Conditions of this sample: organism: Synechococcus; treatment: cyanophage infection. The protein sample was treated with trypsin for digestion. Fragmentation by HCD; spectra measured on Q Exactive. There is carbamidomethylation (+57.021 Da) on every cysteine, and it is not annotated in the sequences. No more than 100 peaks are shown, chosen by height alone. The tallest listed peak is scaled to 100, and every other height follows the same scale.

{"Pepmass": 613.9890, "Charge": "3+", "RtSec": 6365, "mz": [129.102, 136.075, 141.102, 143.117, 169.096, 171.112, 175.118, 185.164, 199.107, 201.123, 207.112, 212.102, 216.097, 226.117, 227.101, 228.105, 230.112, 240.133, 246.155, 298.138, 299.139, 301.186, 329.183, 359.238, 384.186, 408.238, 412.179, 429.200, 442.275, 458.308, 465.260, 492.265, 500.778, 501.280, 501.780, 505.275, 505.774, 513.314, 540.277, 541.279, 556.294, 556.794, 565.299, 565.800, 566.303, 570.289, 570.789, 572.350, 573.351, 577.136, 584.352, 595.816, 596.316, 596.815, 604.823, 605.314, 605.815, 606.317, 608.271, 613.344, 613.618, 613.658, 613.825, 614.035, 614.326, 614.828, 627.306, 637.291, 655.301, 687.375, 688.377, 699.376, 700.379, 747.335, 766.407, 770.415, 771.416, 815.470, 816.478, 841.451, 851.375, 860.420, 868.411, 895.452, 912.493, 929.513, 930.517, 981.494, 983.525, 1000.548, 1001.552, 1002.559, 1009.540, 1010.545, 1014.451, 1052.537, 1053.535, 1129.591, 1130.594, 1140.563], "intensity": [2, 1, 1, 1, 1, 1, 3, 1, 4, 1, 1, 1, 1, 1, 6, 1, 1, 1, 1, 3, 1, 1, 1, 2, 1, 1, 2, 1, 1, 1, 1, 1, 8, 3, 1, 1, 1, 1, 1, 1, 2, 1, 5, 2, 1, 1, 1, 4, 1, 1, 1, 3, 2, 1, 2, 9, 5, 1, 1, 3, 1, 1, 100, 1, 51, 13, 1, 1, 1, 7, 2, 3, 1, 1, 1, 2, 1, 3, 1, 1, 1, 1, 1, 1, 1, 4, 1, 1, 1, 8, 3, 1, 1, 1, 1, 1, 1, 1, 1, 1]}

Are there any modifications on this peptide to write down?
The answer is yes: deamidation on N14.

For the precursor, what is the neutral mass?
1838.945 Da, i.e. (m/z − 1.00728) × 3.

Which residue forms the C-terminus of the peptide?
R (arginine).

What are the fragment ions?
- 175.12: y(1)
- 699.38: y(7)
- 770.42: y(8)
- 246.16: y(2)
- 442.28: y(4)
- 212.10: b(3)-H2O
- 1009.54: y(11)
- 513.31: y(5)
- 584.35: y(6)
- 912.49: y(10)
- 700.38: y(7) 13C
- 1052.54: b(12)-H2O
- 505.28: y(11)++
- 841.45: y(9)
- 981.49: b(11)-H2O
- 329.18: b(4)
- 230.11: b(3)
- 895.45: y(10)-NH3
- 301.19: a(4)
- 1010.55: y(11) 13C
- 771.42: y(8) 13C
- 1053.54: b(12)-H2O 13C
- 505.77: y(11)++ 13C

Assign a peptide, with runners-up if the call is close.
* GTAVTSVNTPAAAN(+0.98)AAPVAR - 99%

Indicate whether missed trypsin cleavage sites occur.
No missed cleavages.

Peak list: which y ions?
y1, y2, y4, y5, y6, y7, y8, y9, y10 and y11.

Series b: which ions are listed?
b3 and b4.